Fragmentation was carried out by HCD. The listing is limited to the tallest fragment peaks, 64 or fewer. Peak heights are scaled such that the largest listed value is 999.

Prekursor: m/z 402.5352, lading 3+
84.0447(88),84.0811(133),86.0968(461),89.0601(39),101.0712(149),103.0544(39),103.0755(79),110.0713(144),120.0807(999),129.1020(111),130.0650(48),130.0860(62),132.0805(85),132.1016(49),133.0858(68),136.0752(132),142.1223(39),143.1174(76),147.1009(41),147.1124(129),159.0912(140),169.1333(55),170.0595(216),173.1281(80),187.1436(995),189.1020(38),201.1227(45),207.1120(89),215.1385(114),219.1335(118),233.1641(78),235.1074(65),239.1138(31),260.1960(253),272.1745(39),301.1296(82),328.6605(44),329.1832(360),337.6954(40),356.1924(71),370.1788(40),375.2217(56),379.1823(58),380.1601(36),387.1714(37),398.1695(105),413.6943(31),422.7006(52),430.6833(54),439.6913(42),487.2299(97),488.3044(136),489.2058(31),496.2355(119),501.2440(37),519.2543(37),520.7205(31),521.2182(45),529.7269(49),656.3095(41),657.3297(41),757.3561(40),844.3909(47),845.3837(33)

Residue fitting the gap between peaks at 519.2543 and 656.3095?
Measured gap 137.0552 versus residue mass 137.0589: a match to histidine (H).

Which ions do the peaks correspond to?
132.1016 y1 +L
219.1335 y2 +S
356.1924 y3 +H
519.2543 y4 +Y
656.3095 y5 +H
328.6605 y5++
757.3561 y6 +T
379.1823 y6++
844.3909 y7 +S
422.7006 y7++
496.2355 y8++ +F
215.1385 b2 +TL
201.1227 y2-H2O
501.2440 y4-H2O
370.1788 y6-H2O++
413.6943 y7-H2O++
487.2299 y8-H2O++
187.1436 a2
207.1120 internal FS-CO
235.1074 internal FS
239.1138 internal TH
301.1296 internal HY
489.2058 internal STHY
86.0968 imm L/I
110.0713 imm H
120.0807 imm F
136.0752 imm Y

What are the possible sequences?
TLFSTHYHSL, 0.99

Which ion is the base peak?
m/z 120.0807: imm F, the immonium ion of phenylalanine.